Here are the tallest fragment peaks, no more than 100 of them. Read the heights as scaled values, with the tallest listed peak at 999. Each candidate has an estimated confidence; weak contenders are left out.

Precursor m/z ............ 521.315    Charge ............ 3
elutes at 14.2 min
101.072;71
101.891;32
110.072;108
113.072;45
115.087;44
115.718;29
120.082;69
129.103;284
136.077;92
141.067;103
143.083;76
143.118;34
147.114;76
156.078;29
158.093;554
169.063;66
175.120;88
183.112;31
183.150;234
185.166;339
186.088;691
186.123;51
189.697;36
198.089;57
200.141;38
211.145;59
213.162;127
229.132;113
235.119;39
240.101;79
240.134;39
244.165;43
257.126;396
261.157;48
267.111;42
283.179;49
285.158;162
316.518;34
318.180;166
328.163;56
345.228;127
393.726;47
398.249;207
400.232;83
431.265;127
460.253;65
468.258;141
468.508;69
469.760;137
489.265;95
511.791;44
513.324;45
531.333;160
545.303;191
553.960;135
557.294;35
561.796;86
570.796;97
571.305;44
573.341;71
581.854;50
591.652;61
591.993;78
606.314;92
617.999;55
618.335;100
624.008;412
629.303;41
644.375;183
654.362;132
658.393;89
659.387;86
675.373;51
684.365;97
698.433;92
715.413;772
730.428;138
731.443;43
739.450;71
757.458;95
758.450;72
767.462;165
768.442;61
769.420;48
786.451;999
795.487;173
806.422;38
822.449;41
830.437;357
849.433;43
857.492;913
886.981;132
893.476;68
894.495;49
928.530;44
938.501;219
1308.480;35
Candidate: RPLGETLPGKLPQR (prob. 90%)
Calculated monoisotopic mass: 1560.9100 Da | Protein: AIR synthase related protein, C-terminal domain (DEACI_1918, A0A8S0WNE0) | Protein positions: 425-438 | Precursor neutral mass: 1560.923 Da | Order taken from the database: R1-T6, G9-K10, P12-Q13
Fragment assignments: imm(Q) (101.072), y1-NH3 (158.093), y1 (175.120), y7++ (398.249), y3 (400.232), y4 (513.324), b11-NH3++ (573.341), b11++ (581.854), b6 (654.362), y6 (698.433), y7 (795.487)
Probable second peptide in the scan: NAAAGLNLGGGK, charge 2, m/z 521.79; its peaks: y1 (147.114), b2 (186.088), b3 (257.126), y3 (261.157), y4 (318.180), b4 (328.163), y5 (431.265), y7 (658.393), y8 (715.413), y9 (786.451), y10 (857.492), y11 (928.530)

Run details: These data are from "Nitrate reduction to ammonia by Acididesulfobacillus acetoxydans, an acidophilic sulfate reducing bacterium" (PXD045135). The sample was sourced from Acididesulfobacillus acetoxydans. Conditions of this sample: strain: DSM 29876; material: cells; medium: anoxic basal medium with glycerol and yeast extract; time: mid-exponential phase; treatment: nitrate as electron acceptor (20 mM nitrate). Peptides were generated by digestion with trypsin. These are HCD spectra acquired on Orbitrap Exploris 480.